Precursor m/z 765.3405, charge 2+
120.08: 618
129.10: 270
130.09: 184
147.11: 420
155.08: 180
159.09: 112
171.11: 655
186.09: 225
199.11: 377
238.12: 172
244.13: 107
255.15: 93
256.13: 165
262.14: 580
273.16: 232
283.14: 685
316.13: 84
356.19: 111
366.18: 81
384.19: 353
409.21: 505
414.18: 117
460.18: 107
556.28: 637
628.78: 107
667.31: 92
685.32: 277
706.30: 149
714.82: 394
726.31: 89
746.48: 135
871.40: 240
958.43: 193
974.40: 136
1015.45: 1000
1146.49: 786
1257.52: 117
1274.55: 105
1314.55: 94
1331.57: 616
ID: TPGQMGSWEFFDK - near certain, 99%
Modified residues: none; Molecular formula: C70H96N16O21S; Monoisotopic mass: 1528.6657 Da; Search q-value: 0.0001; From protein: LL-diaminopimelate aminotransferase (dapL, A0A857DJM9); Species: Dehalobacter restrictus; Observed mass: 1528.666 Da
Assignments: 1015.45 y8, 1146.49 y9, 283.14 int PGQ, 171.11 a2, 556.28 y4, 120.08 immonium F, 1331.57 y11, 262.14 y2, 409.21 y3, 147.11 y1, 714.82 y12++, 199.11 b2, 384.19 b4, 685.32 y5, 129.10 y1-H2O, 871.40 y6, 186.09 int GQ, 958.43 y7, 130.09 y1-NH3, 155.08 int PG, 238.12 b3-H2O, 256.13 b3, 706.30 y12-NH3++, 974.40 b9, 414.18 int PGQM, 1257.52 y10-NH3, 159.09 immonium W, 356.19 a4, 244.13 y2-H2O, 628.78 y10-H2O++, 460.18 int GSWE, 1274.55 y10, 1314.55 y11-NH3, 667.31 y5-H2O, 316.13 int WE, 366.18 b4-H2O

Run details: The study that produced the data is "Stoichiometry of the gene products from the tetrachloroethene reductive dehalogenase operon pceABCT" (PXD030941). Taxonomy: Dehalobacter restrictus. Digestion was done with trypsin. Peptides were fragmented with HCD and the spectra were recorded on Orbitrap Exploris 480.